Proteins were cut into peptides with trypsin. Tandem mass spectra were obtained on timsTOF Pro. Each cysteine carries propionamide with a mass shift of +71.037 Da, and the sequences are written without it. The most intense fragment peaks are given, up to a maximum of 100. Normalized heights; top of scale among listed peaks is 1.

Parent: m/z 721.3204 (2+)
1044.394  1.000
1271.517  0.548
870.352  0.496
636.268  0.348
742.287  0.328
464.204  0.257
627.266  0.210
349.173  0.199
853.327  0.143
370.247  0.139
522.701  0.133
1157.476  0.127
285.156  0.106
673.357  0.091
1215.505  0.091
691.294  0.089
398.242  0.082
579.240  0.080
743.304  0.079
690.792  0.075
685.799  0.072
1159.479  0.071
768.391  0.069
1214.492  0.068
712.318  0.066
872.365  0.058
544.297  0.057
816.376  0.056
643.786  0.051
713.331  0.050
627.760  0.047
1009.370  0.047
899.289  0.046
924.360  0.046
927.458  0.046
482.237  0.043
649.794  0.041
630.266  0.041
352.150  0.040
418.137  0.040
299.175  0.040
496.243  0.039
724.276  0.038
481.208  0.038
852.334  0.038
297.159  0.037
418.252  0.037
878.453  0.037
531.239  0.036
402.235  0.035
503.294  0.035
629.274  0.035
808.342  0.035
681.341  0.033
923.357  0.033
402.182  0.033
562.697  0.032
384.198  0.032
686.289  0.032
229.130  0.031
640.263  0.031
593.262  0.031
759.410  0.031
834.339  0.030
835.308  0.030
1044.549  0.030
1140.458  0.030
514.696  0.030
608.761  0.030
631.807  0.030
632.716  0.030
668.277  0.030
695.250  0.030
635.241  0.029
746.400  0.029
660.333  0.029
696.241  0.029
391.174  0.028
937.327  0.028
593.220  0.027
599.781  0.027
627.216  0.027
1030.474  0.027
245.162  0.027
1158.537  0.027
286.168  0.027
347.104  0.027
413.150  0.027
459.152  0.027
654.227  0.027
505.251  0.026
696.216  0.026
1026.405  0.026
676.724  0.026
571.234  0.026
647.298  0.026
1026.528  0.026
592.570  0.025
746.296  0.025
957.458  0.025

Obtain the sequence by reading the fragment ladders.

For the precursor at m/z 721.3204 in charge state 2+, the neutral mass is 1440.626 Da.

In the y series, reading runs from the C-terminus and begins at water plus a proton (19.018):
y(n) 349.173: +330.155 = a gap consistent with C(+71.04) + R
y(n) 464.204: +115.031 = D
y(n) 627.266: +163.062 = Y
y(n) 742.287: +115.021 = D
y(n) 870.352: +128.065 = Q
y(n) 1044.394: +174.042 = C(+71.04)
y(n) 1157.476: +113.082 = L/I
y(n) 1214.492: +57.016 = G
y(n) 1271.517: +57.025 = G
From the final y ion to the full peptide (MH+): 170.12 = a gap consistent with A + V, or G + L/I

b fragments, read from the N-terminus, starting with one proton (1.007):
b(n) 285.156: +284.149 = a gap consistent with Q + R
b(n) 398.242: +113.086 = L/I

These singly charged ions give only part of the sequence: <gap 170.12>GGLCQDYD<gap 330.155>. Leu and Ile weigh the same, so both are written L.

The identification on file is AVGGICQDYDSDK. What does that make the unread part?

- AV: calculated 170.106, observed 170.12
- SDK: calculated 330.154, observed 330.155
The whole peptide comes to 1440.619 Da, against 1440.626 measured.

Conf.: confident, 99%
Fragment annotation:
285.156  b4
349.173  y3
370.247  a5
398.242  b5
402.182  internal GGIC
418.137  internal CQD
464.204  y4
522.701  y8++
579.240  y9++
627.266  y5
627.760  y11-NH3++
636.268  y11++
685.799  y12++
712.318  parent-H2O++
724.276  y6-H2O
742.287  y6
852.334  y7-H2O
853.327  y7-NH3
870.352  y7
1044.394  y8
1140.458  y9-NH3
1157.476  y9
1214.492  y10
1215.505  y10 M+1
1271.517  y11